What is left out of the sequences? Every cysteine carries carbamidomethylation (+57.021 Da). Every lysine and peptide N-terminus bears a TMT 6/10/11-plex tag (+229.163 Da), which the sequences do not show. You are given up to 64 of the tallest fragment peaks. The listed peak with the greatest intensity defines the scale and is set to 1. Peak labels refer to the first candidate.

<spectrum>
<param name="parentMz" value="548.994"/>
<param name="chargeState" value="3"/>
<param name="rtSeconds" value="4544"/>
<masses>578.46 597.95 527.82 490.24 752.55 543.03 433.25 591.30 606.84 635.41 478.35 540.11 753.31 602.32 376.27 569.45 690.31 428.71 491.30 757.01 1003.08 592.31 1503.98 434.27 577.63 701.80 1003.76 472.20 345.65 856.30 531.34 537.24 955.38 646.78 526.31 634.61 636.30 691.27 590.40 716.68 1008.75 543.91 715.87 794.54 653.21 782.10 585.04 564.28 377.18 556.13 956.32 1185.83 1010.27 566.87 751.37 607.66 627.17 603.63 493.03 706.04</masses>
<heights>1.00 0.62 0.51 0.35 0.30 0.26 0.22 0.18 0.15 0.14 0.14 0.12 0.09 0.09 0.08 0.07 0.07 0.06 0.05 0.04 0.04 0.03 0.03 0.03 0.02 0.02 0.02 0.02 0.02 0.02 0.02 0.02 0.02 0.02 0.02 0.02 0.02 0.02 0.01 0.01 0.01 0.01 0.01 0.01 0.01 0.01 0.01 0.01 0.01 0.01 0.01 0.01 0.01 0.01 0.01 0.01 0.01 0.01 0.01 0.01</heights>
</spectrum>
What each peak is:
- y1 +K, 376.27
- y2 +G, 433.25
- y3 +G, 490.24
- y4 +T, 591.30
- y5 +V, 690.31
- y5++, 345.65
- b7, 856.30
- b7++, 428.71
- b8++ +V, 478.35
- b9++ +V, 527.82
- b10++ +T, 578.46
- b11++ +G, 606.84
- y3-H2O, 472.20
- b10-H2O++, 569.45
- b11-H2O++, 597.95
- b12++ or y11-H2O++, 635.41
- y1 M+1, 377.18
- y2 M+1, 434.27
- y3 M+1, 491.30
- y4 M+1, 592.31
- y5 M+1, 691.27
Rank 1: AGDAVNVVVTGGK, near certain, 99%
Modifications: only the fixed ones; Chemical formula: C66[13C]8H127N17[15N]2O22; Theoretical neutral mass: 1643.9612 Da; Explained intensity: 73%; Bonds covered: 6 of 12; Observed mass: 1643.960 Da

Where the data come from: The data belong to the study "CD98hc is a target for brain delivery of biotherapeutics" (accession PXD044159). Material from Homo sapiens was analysed. Cleavage enzyme: trypsin. Instrument: Orbitrap Fusion; fragmentation: CID. Expect fragment mass errors of up to 0.5 m/z.